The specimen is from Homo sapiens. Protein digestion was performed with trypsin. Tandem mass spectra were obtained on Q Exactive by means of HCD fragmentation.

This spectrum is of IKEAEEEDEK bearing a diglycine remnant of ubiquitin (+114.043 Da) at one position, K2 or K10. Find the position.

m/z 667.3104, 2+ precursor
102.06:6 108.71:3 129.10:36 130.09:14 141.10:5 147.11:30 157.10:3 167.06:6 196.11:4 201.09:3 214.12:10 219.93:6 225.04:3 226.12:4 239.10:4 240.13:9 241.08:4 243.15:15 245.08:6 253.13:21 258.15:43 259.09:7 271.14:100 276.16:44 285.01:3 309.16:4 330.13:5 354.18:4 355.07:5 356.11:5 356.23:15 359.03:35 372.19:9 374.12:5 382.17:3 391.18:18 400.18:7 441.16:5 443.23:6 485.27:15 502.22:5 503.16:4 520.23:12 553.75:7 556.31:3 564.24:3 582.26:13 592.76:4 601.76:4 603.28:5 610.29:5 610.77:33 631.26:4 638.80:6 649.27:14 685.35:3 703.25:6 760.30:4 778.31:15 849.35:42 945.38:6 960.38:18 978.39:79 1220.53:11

So it is K2: IK[GG]EAEEEDEK. Evidence: y2+ at 276.16, y7+ at 849.35 and y8+ at 978.39. Fits K2. Does not fit K10.

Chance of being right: 0.99
Fragment matches: 102.06 E immonium | 129.10 y1-H2O+ | 130.09 y1-NH3+ | 147.11 y1+ | 201.09 internal EA | 241.08 internal EE-H2O | 245.08 internal ED | 258.15 y2-H2O+ | 259.09 internal EE | 276.16 y2+ | 330.13 internal EAE | 354.18 internal K[GG]E-H2O | 356.11 internal EED-H2O | 356.23 b2+ | 372.19 internal K[GG]E | 374.12 internal EED | 391.18 y3+ | 443.23 internal K[GG]EA | 485.27 b3+ | 502.22 y4-H2O+ | 503.16 internal EEED | 520.23 y4+ | 556.31 b4+ | 601.76 y9-H2O++ | 610.77 y9++ | 631.26 y5-H2O+ | 649.27 y5+ | 685.35 b5+ | 760.30 y6-H2O+ | 778.31 y6+ | 849.35 y7+ | 960.38 y8-H2O+ | 978.39 y8+ | 1220.53 y9+